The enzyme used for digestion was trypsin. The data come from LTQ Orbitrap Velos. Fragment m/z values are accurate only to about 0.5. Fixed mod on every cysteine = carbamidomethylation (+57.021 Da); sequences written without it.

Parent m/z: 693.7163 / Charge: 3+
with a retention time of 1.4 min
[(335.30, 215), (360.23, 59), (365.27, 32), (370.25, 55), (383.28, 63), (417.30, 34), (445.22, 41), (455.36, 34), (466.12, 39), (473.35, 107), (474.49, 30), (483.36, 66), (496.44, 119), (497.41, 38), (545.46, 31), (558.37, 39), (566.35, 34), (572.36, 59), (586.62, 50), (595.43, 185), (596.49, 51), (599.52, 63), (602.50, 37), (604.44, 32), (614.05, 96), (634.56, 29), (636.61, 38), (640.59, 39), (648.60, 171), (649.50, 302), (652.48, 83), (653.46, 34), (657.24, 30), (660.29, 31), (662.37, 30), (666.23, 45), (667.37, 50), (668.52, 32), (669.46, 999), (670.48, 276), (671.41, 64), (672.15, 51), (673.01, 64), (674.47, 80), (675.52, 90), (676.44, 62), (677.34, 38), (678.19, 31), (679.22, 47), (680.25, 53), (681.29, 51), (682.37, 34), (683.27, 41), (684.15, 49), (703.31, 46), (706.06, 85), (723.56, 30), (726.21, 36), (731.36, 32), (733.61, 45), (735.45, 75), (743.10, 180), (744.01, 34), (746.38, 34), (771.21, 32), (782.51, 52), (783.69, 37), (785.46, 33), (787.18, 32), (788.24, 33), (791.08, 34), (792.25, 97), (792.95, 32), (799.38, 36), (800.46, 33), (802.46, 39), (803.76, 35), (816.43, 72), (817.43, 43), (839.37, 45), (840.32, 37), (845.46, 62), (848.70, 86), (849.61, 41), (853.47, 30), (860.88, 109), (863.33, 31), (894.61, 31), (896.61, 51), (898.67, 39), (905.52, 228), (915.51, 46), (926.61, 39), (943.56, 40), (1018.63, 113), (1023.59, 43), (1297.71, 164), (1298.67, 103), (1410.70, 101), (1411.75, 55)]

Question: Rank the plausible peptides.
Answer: AVIVIVGDNTDEALPVLANR (prob. 0.99)

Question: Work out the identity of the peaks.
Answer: 669.46 is y6, 649.50 is b13(2+), 670.48 is y6 13C, 335.30 is y6(2+), 595.43 is b6, 743.10 is y14(2+), 1297.71 is b13, 496.44 is b5, 860.88 is b17(2+), 473.35 is y4, 1298.67 is b13 13C, 1410.70 is b14 or y13-NH3, 792.25 is y15(2+), 614.05 is b12(2+), 706.06 is b14(2+), 652.48 is b7, 383.28 is b4, 360.23 is y3, 572.36 is y5, 782.51 is y7, 596.49 is b6 13C, 898.67 is y17(2+), 497.41 is b5 13C, 653.46 is b7 13C, 455.36 is y4-H2O, 365.27 is b4-H2O, 474.49 is y4 13C

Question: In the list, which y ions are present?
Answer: y3, y4, y5, y6, y7, y14, y15 and y17.